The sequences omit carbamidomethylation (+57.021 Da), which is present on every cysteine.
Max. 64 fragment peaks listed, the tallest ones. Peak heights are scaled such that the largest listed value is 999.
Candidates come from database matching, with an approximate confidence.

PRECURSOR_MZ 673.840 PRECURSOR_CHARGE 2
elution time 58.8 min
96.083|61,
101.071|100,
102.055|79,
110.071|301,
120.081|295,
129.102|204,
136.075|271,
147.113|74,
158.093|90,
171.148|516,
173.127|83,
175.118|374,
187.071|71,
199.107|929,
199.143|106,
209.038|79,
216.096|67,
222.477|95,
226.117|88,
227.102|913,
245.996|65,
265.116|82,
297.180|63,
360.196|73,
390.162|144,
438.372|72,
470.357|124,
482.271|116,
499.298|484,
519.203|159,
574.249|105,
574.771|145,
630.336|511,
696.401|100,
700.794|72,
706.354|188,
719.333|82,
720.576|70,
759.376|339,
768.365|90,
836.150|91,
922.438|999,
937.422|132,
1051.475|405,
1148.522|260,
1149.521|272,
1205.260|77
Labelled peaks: 175.118: y1 +R | 499.298: y4 +PNL | 630.336: y5 +M | 759.376: y6 +E | 922.438: y7 +Y | 1051.475: y8 +E | 1148.522: y9 +P | 574.771: y9^2 | 199.143: b2 +VV | 158.093: y1-17 | 482.271: y4-17 | 171.148: a2 | 199.107: internal PE-28 | 227.102: internal PE | 390.162: internal PEY | 519.203: internal PEYE | 102.055: Imm-E | 136.075: Imm-Y | 1149.521: y9 13C
Best match: VVPEYEMPNLR, 0.99
Elemental formula: C60H95N15O18S
Cleavages seen: 7 of 10
Protein: Plasmid stabilization system (NITMOv2_1312, A0A0K2G9X1)
Position in protein: 52-62
Taxon: Nitrospira moscoviensis
Measured neutral mass: 1345.665 Da

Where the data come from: This sample is of Nitrospira moscoviensis origin. Conditions of this sample: run type: fraction series; strain: M-1; genome: NZ_CP011801.1; material: cells; medium: NOB mineral salts medium with nitrite; setting: membrane bioreactor, steady state; extract: soluble protein fraction, high pH reversed-phase fractionated; fraction: high pH fraction 8. Proteolysis was carried out with trypsin. The mass spectrometer was Q Exactive.